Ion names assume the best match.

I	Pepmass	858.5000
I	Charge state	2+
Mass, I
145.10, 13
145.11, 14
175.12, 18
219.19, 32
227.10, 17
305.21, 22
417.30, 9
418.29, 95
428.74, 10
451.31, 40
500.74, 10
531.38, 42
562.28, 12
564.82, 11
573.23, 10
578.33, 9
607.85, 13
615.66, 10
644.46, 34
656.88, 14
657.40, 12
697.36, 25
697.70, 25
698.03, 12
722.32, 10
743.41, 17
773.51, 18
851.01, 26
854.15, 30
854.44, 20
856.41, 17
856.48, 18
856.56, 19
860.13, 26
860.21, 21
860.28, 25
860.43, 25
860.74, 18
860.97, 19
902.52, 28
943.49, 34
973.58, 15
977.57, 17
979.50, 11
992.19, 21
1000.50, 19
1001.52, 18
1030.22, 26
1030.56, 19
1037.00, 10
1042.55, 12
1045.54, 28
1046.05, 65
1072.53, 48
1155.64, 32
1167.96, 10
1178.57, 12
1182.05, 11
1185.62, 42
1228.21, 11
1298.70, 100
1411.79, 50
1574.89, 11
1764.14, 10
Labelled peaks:
ion	m/z
y1	175.12
tag ion	305.21
b1	418.29
b2	531.38
b3	644.46
y7	743.41
b4	773.51
y8-H2O	854.44
y9	943.49
b6	973.58
y10	1072.53
y11	1185.62
y12	1298.70
Rank 1: [iTRAQ8plex]-ILLEAEANAQAIR (near certain)
Modified residues: an iTRAQ 8-plex tag on the N-terminus
Formula: C68[13C]7H130N21[15N]O23
Precursor mass error: -1.7 ppm
Cleavages seen: 6 of 12
Protein match: Band 7 domain-containing protein (PTTT1_LOCUS1349, A0A8J9SD25)
Position in protein: 266-278
Stretches of unproven order: A5-E6, A7-I12

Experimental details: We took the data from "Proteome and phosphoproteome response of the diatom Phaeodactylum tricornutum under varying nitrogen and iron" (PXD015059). The sample is from Phaeodactylum tricornutum. The sample: material: cells. Digest: trypsin. The instrument used was LTQ Orbitrap Velos.